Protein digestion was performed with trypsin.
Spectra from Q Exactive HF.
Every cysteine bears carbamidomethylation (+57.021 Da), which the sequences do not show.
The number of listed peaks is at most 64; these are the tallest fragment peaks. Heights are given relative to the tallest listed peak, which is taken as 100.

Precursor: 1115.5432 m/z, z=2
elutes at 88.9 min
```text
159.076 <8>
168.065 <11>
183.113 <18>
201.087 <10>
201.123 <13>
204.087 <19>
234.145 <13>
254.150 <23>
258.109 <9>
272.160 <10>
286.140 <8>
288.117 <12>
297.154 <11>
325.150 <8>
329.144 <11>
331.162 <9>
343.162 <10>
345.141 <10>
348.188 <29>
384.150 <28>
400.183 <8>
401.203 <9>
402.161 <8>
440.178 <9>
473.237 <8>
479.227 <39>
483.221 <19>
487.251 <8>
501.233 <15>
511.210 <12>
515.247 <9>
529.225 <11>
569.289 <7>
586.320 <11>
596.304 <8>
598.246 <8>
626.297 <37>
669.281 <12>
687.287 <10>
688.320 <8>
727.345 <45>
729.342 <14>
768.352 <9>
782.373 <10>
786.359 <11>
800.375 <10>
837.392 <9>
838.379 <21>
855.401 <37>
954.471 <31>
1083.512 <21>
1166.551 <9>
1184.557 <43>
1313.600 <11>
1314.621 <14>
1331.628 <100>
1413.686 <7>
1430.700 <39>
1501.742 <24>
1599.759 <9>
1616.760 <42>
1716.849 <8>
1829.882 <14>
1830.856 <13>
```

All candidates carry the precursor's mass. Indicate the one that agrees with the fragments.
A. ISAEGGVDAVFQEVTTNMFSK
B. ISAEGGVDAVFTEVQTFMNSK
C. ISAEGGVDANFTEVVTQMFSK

The answer is B.

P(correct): 0.99
What each peak is:
  1331.628 y11
  727.345 y6
  1184.557 y10
  1616.760 y14
  1430.700 y12
  479.227 y4
  626.297 y5
  855.401 y7
  954.471 y8
  348.188 y3
  1501.742 y13
  254.150 b3-H2O
  1083.512 y9
  838.379 y7-NH3
  183.113 b2-H2O
  1829.882 y17
  729.342 b8
  234.145 y2
  201.123 b2
  288.117 internal SAE
  329.144 internal GGVD
  343.162 internal EGGV
  272.160 b3
  800.375 b9
  201.087 internal AE
  345.141 internal SAEG
  782.373 b9-H2O
  401.203 b4
  837.392 y7-H2O
  1166.551 y10-H2O
  515.247 b6
  258.109 internal AEG
  331.162 y3-NH3
  596.304 b7-H2O
  159.076 internal SA
  286.140 internal VDA
  487.251 a6